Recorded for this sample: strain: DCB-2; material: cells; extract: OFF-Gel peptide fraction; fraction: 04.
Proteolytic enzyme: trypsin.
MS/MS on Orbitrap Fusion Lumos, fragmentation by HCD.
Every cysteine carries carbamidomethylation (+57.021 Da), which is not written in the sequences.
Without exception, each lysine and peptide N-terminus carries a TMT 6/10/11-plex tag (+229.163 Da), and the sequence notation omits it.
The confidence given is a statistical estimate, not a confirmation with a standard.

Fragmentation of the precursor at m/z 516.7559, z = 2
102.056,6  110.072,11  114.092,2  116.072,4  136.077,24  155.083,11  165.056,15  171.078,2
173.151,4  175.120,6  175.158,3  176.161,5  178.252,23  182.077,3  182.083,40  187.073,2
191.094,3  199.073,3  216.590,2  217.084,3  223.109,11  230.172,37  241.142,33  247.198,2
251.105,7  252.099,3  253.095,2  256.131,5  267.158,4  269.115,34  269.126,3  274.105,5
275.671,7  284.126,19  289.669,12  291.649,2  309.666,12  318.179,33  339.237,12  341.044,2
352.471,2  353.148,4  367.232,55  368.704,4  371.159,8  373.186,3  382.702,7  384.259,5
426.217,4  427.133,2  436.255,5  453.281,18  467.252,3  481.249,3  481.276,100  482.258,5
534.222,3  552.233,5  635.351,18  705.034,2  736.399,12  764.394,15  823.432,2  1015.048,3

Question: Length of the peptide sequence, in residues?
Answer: It has 7 residues.

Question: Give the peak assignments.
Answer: 182.083 (y1), 269.115 (y2), 552.233 (y5), 367.232 (b1), 481.276 (b2), 635.351 (b4), 318.179 (b4^2+), 764.394 (b5), 382.702 (b5^2+), 426.217 (b6^2+), 251.105 (y2-H2O), 534.222 (y5-H2O), 309.666 (b4-NH3^2+), 339.237 (a1), 453.281 (a2), 736.399 (a5), 155.083 (int. PG), 187.073 (int. GE), 199.073 (int. ES-H2O), 217.084 (int. ES), 269.126 (int. NPG), 274.105 (int. GES), 284.126 (int. PGE), 371.159 (int. PGES), 102.056 (immonium E), 110.072 (immonium H), 136.077 (immonium Y), 230.172 (intact tag)

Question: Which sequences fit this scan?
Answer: HNPGESY
Reliability: 90%

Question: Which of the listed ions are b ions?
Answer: b1, b2, b4, b5 and b6.